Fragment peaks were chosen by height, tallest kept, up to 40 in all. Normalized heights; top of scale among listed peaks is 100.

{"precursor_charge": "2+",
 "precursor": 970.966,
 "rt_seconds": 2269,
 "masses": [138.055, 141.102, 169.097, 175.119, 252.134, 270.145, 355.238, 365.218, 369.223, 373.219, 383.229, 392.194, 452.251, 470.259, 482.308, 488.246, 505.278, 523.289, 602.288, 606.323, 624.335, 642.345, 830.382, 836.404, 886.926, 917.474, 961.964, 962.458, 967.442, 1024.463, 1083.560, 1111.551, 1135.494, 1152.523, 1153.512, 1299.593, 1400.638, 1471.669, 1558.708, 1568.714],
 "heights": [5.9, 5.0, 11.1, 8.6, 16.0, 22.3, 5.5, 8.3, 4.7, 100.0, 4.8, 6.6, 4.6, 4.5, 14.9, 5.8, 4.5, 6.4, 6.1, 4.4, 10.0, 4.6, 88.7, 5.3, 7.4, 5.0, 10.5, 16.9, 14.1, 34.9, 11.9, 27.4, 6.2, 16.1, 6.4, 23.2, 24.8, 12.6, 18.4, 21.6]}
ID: PATLSATFQGHPMNDPTR (0.99)
Modifications: none; Theoretical neutral mass: 1939.9210 Da; Intensity explained: 91%; Protein's organism: Homo sapiens
Peak assignments: 141.10 (a2) | 169.10 (b2) | 175.12 (y1) | 252.13 (b3-H2O) | 270.15 (b3) | 365.22 (b4-H2O) | 373.22 (y3) | 383.23 (b4) | 452.25 (b5-H2O) | 470.26 (b5) | 488.25 (y4) | 523.29 (b6-H2O) | 602.29 (y5) | 624.34 (b7-H2O) | 642.35 (b7) | 830.38 (y7) | 836.40 (y15^2+) | 886.93 (y16^2+) | 917.47 (b9) | 961.96 (p-H2O^2+) | 962.46 (p-NH3^2+) | 967.44 (y8) | 1024.46 (y9) | 1083.56 (a11) | 1111.55 (b11) | 1135.49 (y10-NH3) | 1152.52 (y10) | 1299.59 (y11) | 1400.64 (y12) | 1471.67 (y13) | 1558.71 (y14) | 1568.71 (b15)

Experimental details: The material is from Homo sapiens. For these spectra the fragmentation method was HCD.